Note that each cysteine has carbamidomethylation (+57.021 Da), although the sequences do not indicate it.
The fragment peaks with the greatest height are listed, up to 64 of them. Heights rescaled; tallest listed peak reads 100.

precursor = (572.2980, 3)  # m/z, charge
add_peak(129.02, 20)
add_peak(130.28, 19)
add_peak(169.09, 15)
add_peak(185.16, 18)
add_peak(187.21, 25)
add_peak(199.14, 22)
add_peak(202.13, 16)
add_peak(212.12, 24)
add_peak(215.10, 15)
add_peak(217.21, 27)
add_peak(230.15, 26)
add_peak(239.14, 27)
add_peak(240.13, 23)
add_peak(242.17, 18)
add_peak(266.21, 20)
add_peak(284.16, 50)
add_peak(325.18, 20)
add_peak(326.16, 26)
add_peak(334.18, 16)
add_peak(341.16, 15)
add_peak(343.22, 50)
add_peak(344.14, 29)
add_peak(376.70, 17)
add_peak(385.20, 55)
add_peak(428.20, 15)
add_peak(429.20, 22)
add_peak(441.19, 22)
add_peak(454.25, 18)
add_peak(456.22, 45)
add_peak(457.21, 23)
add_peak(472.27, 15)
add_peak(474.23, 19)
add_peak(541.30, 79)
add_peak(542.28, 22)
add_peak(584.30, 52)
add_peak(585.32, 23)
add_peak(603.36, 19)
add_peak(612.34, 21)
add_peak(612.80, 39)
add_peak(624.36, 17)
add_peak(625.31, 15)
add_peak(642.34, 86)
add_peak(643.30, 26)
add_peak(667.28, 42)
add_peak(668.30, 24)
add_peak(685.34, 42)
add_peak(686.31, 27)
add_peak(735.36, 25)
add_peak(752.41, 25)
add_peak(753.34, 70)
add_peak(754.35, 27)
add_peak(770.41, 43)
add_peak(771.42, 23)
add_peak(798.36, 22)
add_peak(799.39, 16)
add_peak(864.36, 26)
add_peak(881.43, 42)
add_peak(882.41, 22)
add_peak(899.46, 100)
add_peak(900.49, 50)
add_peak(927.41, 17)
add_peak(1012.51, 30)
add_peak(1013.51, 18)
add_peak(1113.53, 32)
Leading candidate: QTMIQTLEQTGVTHK
ID confidence: high, 99%
Modifications: none; Molecular formula: C72H123N21O25S; Theoretical neutral mass: 1713.8720 Da; Precursor mass error: +0.1 ppm; From protein: Carboxymethylenebutenolidase (Tery_0392, Q119G4); Protein positions: 192-206; Measured neutral mass: 1713.872 Da; Stretches of unproven order: Q1-T2, M3-I4, G11-V12, H14-K15
Marked peaks:
202.13 a2
212.12 b2-H2O
230.15 b2
284.16 y2
376.70 y7-H2O^2
385.20 y3
456.22 b4-H2O
474.23 b4
541.30 y5
542.28 y5 isotope
584.30 b5-H2O
585.32 b5-H2O isotope
612.34 y11-H2O^2
624.36 y6-H2O
642.34 y6
643.30 y6 isotope
685.34 b6-H2O
752.41 y7-H2O
770.41 y7
771.42 y7 isotope
798.36 b7-H2O
899.46 y8
900.49 y8 isotope
927.41 b8-H2O
1012.51 y9
1013.51 y9 isotope
1113.53 y10

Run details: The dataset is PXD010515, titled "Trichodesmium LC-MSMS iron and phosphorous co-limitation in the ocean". The sample under study is from Trichodesmium erythraeum IMS101. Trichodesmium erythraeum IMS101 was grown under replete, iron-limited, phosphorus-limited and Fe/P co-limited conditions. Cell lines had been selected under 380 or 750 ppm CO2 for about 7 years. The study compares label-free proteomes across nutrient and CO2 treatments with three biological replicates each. The sample: strain: IMS101. Digestion protease: trypsin. Run on Orbitrap Fusion. Low-resolution MS/MS; allow 0.5 m/z on fragment masses.